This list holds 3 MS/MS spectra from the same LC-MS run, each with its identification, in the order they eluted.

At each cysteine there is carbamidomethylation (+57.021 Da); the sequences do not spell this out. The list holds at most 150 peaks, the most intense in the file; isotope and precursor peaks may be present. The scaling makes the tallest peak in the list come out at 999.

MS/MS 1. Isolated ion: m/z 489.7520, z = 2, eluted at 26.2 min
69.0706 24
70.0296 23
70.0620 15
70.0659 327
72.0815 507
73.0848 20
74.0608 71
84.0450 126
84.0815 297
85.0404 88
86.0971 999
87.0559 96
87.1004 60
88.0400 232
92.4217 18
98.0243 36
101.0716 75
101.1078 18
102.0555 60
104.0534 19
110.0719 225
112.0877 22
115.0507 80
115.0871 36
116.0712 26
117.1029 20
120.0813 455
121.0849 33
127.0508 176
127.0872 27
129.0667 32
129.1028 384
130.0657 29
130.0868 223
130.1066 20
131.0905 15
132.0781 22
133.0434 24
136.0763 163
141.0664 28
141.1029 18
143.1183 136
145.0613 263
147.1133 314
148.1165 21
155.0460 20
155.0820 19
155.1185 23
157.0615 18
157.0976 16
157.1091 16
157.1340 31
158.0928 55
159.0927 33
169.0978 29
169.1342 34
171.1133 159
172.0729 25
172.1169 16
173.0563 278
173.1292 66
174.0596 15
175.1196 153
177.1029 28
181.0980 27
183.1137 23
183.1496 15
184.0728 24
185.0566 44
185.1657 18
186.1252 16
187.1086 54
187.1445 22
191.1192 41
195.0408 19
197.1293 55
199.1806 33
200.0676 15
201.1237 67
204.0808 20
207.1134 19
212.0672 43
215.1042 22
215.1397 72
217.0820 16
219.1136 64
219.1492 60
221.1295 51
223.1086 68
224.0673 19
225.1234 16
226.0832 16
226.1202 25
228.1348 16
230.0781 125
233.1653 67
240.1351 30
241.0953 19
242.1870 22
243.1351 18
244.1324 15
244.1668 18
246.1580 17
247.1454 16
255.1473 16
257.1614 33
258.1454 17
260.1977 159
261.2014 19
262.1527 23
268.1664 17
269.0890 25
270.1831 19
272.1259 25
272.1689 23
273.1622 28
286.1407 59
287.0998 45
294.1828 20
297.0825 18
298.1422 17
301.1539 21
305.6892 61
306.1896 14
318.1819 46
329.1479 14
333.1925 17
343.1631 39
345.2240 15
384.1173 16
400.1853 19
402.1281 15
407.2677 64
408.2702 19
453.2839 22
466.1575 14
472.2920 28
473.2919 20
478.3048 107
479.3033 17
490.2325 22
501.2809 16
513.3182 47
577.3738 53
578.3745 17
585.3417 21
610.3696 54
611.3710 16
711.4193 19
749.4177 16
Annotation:
- y1, 147.1133
- y2, 260.1977
- y3, 407.2677
- y4, 478.3048
- y5, 577.3738
- y7, 749.4177
- b2, 173.0563
- b3, 230.0781
- b4, 287.0998
- b5, 402.1281
- y1-H2O, 129.1028
- y1-NH3, 130.0868
- y2-H2O, 242.1870
- b2-H2O, 155.0460
- b3-H2O, 212.0672
- b4-H2O, 269.0890
- b5-H2O, 384.1173
- a1, 88.0400
- a2, 145.0613
- internal GG-CO, 87.0559
- internal GG, 115.0507
- internal VA-CO, 143.1183
- internal VA, 171.1133
- internal GGG, 172.0729
- internal DV-CO, 187.1086
- internal AF-CO, 191.1192
- internal DV, 215.1042
- internal AF, 219.1136
- internal GDV, 272.1259
- internal DVA, 286.1407
- internal VAF, 318.1819
- internal GGDV, 329.1479
- internal GDVA, 343.1631
- immonium V, 72.0815
- immonium K-NH3, 84.0815
- immonium L/I, 86.0971
- immonium K, 101.1078
- immonium F, 120.0813
- immonium V isotope, 73.0848
- immonium L/I isotope, 87.1004
- immonium F isotope, 121.0849
- y1-H2O isotope, 130.1066
- y1-NH3 isotope, 131.0905
- y1 isotope, 148.1165
- internal VA isotope, 172.1169
- b2 isotope, 174.0596
- y2 isotope, 261.2014
- y3 isotope, 408.2702
- y4 isotope, 479.3033
- y5 isotope, 578.3745
Candidate: DGGGDVAFIK 0.99
PTMs: none
Formula: C43H67N11O15
Explained intensity: 60%
Bond coverage: 8 of 9
Protein: Transferrin-like domain-containing protein (Tf, H0UWJ0)
Residues: 216-225
Organism: Cavia porcellus

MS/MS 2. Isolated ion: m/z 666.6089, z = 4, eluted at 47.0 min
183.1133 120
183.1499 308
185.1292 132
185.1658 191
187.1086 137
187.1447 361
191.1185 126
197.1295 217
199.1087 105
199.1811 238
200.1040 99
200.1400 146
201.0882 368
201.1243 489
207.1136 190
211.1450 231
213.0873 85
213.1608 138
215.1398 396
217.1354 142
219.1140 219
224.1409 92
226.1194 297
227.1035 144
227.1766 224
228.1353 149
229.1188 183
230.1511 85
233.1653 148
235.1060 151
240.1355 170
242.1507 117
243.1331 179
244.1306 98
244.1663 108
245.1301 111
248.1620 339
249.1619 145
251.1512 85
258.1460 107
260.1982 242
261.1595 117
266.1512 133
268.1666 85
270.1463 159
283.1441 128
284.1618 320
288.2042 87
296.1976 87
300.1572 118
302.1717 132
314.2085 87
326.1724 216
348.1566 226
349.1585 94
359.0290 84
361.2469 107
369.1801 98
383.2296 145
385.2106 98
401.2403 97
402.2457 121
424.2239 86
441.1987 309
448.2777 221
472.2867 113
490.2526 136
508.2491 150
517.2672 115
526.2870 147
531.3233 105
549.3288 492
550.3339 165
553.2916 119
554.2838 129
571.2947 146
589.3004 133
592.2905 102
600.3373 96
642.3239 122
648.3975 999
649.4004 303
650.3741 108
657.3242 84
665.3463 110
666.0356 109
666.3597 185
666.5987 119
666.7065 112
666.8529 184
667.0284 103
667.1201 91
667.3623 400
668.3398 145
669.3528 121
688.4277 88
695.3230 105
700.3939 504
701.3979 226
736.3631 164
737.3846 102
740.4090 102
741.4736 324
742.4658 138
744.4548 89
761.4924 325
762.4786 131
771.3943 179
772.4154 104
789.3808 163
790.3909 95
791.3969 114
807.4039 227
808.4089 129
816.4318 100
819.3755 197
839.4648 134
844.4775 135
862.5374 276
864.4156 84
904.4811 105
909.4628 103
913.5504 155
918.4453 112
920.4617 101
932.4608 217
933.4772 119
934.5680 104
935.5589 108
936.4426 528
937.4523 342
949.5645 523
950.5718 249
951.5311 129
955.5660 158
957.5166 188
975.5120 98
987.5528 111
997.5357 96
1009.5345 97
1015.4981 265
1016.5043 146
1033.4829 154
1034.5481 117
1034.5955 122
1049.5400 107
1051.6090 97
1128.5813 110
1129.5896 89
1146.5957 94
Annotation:
- y2, 260.1982
- y4, 490.2526
- y5++, 302.1717
- y6, 700.3939
- y8, 957.5166
- y18++, 951.5311
- b3, 226.1194
- b10, 819.3755
- b11, 932.4608
- b13, 1146.5957
- b12-H2O, 1015.4981
- b12-H2O++, 508.2491
- b13-H2O, 1128.5813
- precursor++++, 666.5987
- precursor++++ isotope, 666.8529
- y6 isotope, 701.3979
- b12-H2O isotope, 1016.5043
- b13-H2O isotope, 1129.5896
Candidate: GPAAAAHDAGITIFSVGVAWAPLDDLK 0.90
PTMs: none
Formula: C122H187N31O36
Explained intensity: 13%
Bond coverage: 10 of 26

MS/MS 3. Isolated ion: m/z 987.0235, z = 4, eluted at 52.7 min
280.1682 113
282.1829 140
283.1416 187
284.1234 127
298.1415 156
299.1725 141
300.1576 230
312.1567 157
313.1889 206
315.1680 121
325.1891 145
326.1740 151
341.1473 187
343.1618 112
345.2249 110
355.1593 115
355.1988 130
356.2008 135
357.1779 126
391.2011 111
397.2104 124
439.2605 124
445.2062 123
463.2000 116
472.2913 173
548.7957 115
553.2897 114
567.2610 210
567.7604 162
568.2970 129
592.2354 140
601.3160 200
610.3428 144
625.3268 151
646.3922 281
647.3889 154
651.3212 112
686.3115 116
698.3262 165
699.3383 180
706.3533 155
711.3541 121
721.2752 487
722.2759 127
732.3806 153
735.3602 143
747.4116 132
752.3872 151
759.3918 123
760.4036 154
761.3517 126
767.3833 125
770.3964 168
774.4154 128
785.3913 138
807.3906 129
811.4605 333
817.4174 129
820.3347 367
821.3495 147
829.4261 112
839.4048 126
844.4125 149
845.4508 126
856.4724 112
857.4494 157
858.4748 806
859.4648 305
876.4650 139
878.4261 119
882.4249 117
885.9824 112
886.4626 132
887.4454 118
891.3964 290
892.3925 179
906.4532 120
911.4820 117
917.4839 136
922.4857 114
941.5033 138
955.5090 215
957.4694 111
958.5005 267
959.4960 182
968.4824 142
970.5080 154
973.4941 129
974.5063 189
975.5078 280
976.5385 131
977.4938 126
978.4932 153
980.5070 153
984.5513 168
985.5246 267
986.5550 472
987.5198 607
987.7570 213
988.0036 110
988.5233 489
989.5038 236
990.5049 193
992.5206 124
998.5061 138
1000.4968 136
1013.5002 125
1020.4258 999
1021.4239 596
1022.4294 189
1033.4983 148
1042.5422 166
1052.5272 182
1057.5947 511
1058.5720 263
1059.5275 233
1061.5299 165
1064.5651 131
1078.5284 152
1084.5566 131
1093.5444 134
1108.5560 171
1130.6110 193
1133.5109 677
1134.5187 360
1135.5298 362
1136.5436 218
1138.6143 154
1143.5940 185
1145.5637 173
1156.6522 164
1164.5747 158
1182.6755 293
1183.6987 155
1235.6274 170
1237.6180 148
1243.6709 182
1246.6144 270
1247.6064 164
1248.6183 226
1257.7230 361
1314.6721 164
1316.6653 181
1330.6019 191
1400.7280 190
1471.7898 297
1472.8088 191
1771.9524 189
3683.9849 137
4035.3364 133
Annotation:
- y6, 646.3922
- y8, 858.4748
- y10, 1057.5947
- y11, 1156.6522
- y12, 1257.7230
- y14, 1471.7898
- y17++, 885.9824
- y21++, 1064.5651
- y23++, 1143.5940
- y26++, 1314.6721
- y31+++, 1042.5422
- b4, 463.2000
- b5, 592.2354
- b6, 721.2752
- b7, 820.3347
- b8, 891.3964
- b9, 1020.4258
- b10, 1133.5109
- b10++, 567.2610
- b11, 1246.6144
- b20++, 1052.5272
- b24++, 1237.6180
- internal EVA, 300.1576
- internal LQA, 313.1889
- internal AAAE, 343.1618
- b10++ isotope, 567.7604
- b6 isotope, 722.2759
- b8 isotope, 892.3925
- b9 isotope, 1021.4239
- b9 2nd isotope, 1022.4294
- b10 isotope, 1134.5187
- b10 2nd isotope, 1135.5298
Candidate: [Gln->pyro-Glu]-QVHDEEVAELLATLQASSQAAAEVDVTVAKPDLSSALR 0.90
PTMs: cyclisation to pyroglutamate on the N-terminus
Formula: C169H278N46O62
Explained intensity: 33%
Bond coverage: 19 of 37
Protein: Internexin neuronal intermediate filament protein alpha (INA, H0V286)
Residues: 229-266
Organism: Cavia porcellus

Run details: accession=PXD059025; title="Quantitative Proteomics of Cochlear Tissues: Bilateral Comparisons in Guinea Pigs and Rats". Species in the dataset: Rattus norvegicus and Cavia porcellus. Conditions of this sample: run type: fraction series; material: cochlea (whole tissue); health: healthy; extract: SDS-PAGE in-gel trypsin digest; fraction: gel slice 4. Digested with trypsin. Tandem mass spectra were obtained on Q Exactive by means of HCD fragmentation.